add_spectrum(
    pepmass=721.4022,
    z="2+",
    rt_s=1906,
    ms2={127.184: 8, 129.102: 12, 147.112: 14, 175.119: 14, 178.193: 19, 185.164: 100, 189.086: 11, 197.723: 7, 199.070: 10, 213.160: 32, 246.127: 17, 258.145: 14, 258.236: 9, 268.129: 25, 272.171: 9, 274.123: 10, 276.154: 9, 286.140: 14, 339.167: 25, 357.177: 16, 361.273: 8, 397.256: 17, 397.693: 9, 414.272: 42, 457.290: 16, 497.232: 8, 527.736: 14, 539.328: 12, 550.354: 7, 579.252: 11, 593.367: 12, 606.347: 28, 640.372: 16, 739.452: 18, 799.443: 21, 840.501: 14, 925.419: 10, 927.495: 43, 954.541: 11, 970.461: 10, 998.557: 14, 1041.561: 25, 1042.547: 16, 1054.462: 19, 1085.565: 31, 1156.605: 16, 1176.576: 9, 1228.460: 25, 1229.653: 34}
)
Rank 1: LVSTSNTVTAAHIK 0.99
Calculated mass: 1440.7936 Da
Error: -2.6 ppm
Matched intensity: 34%
Cleavages seen: 9 of 13
Protein's organism: Homo sapiens
Precursor neutral mass: 1440.790 Da
Order not shown by the fragments: L1-V2, S3-T4, H12-I13
Fragment assignments: 129.10 [y1-H2O], 147.11 [y1], 185.16 [a2], 213.16 [b2], 397.26 [y3], 539.33 [y5], 640.37 [y6], 739.45 [y7], 840.50 [y8], 954.54 [y9], 1041.56 [y10], 1229.65 [y12]

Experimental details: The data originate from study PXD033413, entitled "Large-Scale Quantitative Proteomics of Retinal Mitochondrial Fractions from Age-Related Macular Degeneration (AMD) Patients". In terms of species, the sample is from Homo sapiens. Recorded for this sample: material: retinal pigment epithelium, organelle-enriched fraction; clinical group: early AMD (Minnesota Grading System stage 2). enzyme=trypsin. Spectra from Orbitrap Fusion Lumos.